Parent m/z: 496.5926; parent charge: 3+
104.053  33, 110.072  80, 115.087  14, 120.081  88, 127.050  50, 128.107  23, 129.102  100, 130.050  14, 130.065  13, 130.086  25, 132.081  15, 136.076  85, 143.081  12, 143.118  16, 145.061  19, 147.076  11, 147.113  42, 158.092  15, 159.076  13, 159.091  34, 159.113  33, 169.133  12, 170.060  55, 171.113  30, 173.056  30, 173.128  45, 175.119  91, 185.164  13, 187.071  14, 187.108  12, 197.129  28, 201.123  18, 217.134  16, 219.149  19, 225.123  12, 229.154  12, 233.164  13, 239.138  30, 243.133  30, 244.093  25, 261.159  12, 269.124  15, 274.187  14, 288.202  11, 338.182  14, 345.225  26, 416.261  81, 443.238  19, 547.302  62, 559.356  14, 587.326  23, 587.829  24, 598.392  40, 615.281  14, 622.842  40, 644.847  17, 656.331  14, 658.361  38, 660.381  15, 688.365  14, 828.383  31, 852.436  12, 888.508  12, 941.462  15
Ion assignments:
175.119 → y1 +R
274.187 → y2 +V
345.225 → y3 +A
416.261 → y4 +A
547.302 → y5 +M
660.381 → y6 +L
587.326 → y10 2+
622.842 → y11 2+ +A
658.361 → y12 2+ +A
173.056 → b2 +GD
244.093 → b3 +A
828.383 → b8
941.462 → b9 +L
158.092 → y1-NH3
145.061 → a2
104.053 → Imm-M
587.829 → y10 2+ iso1
Peptide matches:
  GDAAVREELMAAVR: very high
Mods: none; Molecular formula: C61H106N20O21S; Mass error: -0.2 ppm; Share of listed intensity explained: 32%; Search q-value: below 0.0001; Protein match: 26S proteasome non-ATPase regulatory subunit 6 (Psmd6, Q99JI4); Position in protein: 33-46; Measured neutral mass: 1486.756 Da

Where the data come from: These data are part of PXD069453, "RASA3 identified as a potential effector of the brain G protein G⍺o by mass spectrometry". Organism(s): Mus musculus. Conditions of this sample: material: whole brain lysate immunoprecipitate; treatment: anti-Gαo IP, GDP; dose: 100 µM nucleotide; extract: gel plug in-gel tryptic digest. Proteolysis was carried out with trypsin. Measured on Q Exactive Plus.